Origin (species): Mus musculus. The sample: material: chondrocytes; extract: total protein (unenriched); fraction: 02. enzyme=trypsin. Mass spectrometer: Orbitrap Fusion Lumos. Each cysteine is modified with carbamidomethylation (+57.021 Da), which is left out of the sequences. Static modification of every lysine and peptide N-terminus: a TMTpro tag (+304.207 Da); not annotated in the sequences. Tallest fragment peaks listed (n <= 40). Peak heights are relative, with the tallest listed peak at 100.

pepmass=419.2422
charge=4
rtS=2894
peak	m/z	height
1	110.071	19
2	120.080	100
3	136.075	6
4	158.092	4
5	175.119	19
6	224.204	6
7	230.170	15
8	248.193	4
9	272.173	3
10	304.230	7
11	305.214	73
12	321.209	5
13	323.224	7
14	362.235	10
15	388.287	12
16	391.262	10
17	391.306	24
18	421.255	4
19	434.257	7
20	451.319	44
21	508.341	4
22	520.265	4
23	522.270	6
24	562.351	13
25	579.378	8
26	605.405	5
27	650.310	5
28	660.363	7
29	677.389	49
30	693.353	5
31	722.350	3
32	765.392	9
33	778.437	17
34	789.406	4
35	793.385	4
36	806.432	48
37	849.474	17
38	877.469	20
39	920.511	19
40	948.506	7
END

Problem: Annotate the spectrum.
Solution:
451.319 → y1
579.378 → y2
677.389 → b3
806.432 → b4
877.469 → b5
948.506 → b6
562.351 → y2-NH3
660.363 → b3-NH3
789.406 → b4-NH3
778.437 → a4
849.474 → a5
920.511 → a6
120.080 → immonium F
305.214 → whole tag

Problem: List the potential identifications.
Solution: {"RTDEAAFQK": 0.99}

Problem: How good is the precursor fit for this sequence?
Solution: Error in ppm: +0.2 (calculated m/z 419.2421).

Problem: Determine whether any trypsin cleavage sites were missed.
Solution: Yes, 1: after R1.

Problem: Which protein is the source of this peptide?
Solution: Protein S100-A4 (S100a4, P07091), residues 49 to 57.